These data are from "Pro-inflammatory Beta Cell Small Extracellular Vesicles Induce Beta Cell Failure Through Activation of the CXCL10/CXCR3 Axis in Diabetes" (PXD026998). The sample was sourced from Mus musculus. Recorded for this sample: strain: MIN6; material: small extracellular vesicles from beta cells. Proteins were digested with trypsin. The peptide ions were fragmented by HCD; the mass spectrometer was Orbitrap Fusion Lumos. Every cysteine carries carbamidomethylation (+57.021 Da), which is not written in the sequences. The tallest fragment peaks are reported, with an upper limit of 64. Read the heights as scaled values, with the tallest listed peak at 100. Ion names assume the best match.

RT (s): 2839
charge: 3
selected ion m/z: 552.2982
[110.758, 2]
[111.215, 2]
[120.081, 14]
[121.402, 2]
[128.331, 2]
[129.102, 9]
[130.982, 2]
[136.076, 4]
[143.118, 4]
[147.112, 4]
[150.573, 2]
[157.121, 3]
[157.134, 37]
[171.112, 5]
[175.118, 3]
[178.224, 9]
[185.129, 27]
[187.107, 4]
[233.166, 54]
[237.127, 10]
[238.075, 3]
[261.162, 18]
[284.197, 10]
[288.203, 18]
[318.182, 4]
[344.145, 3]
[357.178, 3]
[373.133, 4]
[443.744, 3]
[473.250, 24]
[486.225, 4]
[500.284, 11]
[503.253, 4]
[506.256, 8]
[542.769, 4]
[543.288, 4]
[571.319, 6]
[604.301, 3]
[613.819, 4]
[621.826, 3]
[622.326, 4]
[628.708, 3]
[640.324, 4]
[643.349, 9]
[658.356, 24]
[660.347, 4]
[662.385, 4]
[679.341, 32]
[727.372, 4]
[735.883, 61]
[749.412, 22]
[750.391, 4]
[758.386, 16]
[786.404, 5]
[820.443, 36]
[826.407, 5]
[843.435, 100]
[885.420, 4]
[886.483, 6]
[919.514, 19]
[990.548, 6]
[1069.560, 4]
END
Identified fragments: 157.134 a2+, 175.118 y1+, 185.129 b2+, 237.127 y4++, 357.178 internal IDQ, 443.744 y8++, 473.250 y4+, 621.826 y11++, 622.326 y11++ M+1, 643.349 y6+, 679.341 y12++, 727.372 y13-NH3++, 735.883 y13++, 758.386 y7+, 886.483 y8+, 1069.560 b10+
Best match: ALIDQEVKN(+0.98)GIPSNR (high, 99%)
Modifications: deamidation on N9 | Theoretical neutral mass: 1653.8686 Da | Mass error: +2.5 ppm | Source protein: Acyl-protein thioesterase 1 (Lypla1, P97823) | Neutral mass: 1653.873 Da | Order not shown by the fragments: A1-L2, Q5-V7, P12-N14